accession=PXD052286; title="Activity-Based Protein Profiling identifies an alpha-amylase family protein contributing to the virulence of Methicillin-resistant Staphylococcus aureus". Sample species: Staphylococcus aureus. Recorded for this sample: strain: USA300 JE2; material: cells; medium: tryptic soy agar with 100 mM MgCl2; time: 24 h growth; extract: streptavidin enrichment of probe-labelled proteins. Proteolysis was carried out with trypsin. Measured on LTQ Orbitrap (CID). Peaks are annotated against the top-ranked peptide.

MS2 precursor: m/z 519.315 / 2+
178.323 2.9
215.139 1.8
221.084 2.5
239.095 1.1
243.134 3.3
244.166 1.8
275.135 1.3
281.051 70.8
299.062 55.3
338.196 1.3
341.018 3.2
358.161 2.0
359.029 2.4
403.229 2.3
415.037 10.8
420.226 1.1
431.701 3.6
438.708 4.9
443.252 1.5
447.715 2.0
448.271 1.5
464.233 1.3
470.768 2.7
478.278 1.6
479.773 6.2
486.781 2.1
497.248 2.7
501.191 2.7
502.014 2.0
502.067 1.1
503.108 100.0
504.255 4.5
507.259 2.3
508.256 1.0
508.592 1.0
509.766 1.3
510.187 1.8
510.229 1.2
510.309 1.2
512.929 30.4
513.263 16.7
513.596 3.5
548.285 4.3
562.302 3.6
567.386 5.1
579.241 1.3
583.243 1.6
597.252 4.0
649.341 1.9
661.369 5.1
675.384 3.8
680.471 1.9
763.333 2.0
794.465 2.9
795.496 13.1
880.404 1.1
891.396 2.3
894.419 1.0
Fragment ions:
ion	m/z
y(2) +PK	244.166
y(5) +PII	567.386
y(6) +L	680.471
y(7) +D	795.496
b(2) +LE	243.134
b(3) +D	358.161
b(7)	794.465
a(2)	215.139
prec-H2O++	510.309
What it could be:
- LEDLPIIPK (fairly high)
Mods: none; Monoisotopic mass: 1036.6168 Da; Matched intensity: 8%; Cleavages seen: 4 of 8; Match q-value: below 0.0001; Source protein: DNA topoisomerase 3 (topB, Q99S17); Position in protein: 62-70; Neutral mass: 1036.615 Da; Order taken from the database: L1-E2, P5-I7, P8-K9